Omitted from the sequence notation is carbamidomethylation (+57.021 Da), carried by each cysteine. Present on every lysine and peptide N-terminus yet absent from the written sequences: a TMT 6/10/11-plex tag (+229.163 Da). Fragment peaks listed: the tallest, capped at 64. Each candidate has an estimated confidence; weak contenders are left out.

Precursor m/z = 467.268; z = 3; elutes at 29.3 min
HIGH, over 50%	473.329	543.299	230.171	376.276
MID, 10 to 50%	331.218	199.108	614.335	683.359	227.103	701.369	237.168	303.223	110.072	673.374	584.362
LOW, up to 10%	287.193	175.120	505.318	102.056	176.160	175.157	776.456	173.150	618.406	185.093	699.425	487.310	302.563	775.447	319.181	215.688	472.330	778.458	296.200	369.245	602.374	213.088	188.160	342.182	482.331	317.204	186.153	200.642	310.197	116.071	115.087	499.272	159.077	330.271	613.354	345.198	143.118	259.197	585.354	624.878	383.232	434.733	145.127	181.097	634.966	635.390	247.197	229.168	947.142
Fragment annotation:
102.056	Imm-E
159.077	internal AS
185.093	internal SP
199.108	internal PE-CO
213.088	internal PD
227.103	internal PE
230.171	whole tag
237.168	y2++
303.223	a1+
331.218	b1+
376.276	y1+
473.329	y2+
543.299	b3+
584.362	y3-H2O+
602.374	y3+
614.335	b4+
673.374	a5+
683.359	b5-H2O+
699.425	y4+
701.369	b5+
Proposed sequence: TPDASPEPK (confident, 99%)
Modified residues: only the fixed ones | Elemental formula: C56[13C]8H104N12[15N]2O20 | Calculated monoisotopic mass: 1398.7760 Da | Intensity explained: 80% | Bonds covered: 7 of 8 | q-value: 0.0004 | Organism: Mus musculus | Observed mass: 1398.782 Da | Order taken from the database: P2-D3

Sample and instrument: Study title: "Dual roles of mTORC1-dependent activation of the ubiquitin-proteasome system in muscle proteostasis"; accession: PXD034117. This sample is of Mus musculus origin. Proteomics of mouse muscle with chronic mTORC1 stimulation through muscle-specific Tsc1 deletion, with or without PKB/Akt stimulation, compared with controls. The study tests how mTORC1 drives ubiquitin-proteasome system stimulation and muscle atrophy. The sample: material: skeletal muscle. The peptides come from proteins digested with trypsin. Acquisition was done on Q Exactive HF.